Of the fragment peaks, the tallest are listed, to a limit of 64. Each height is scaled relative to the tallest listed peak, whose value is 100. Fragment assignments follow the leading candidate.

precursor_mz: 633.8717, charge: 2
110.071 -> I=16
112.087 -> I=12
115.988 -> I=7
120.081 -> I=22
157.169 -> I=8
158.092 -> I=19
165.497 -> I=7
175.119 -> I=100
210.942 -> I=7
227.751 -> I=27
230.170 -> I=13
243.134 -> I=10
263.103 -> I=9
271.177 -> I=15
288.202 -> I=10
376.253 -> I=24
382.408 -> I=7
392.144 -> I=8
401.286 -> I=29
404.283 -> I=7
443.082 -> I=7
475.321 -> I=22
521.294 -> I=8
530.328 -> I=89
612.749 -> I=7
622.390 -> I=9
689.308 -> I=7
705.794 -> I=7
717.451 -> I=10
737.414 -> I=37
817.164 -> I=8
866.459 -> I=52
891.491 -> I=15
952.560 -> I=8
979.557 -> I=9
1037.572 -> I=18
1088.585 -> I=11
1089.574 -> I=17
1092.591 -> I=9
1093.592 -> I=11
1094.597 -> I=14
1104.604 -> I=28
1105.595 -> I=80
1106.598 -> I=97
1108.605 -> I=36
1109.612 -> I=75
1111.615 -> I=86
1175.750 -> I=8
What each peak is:
112.087  R-NH3 immonium
120.081  F immonium
158.092  y1-NH3
175.119  y1
271.177  y2-NH3
288.202  y2
376.253  b1
392.144  int(FN(deam)E)
401.286  y3
475.321  b2
530.328  y4
622.390  b3
737.414  b4
866.459  b5
891.491  y7
Candidate sequences:
- (tmtpro)-AVFN(deam)EILR (confidence 99%)
Error: -1.2 ppm
Intensity explained: 41%
Cleavages seen: 7 of 7
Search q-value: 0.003
From protein: HCLS1-binding protein 3 (HS1BP3, Q53T59)
Protein positions: 110-117
Protein's organism: Homo sapiens
Measured neutral mass: 1265.729 Da
Order not shown by the fragments: none

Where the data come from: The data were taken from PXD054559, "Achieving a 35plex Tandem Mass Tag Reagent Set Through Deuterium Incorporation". The biological source of the sample is Homo sapiens. Recorded for this sample: material: cells. Proteins were proteolysed with trypsin. Fragment ions were generated by HCD.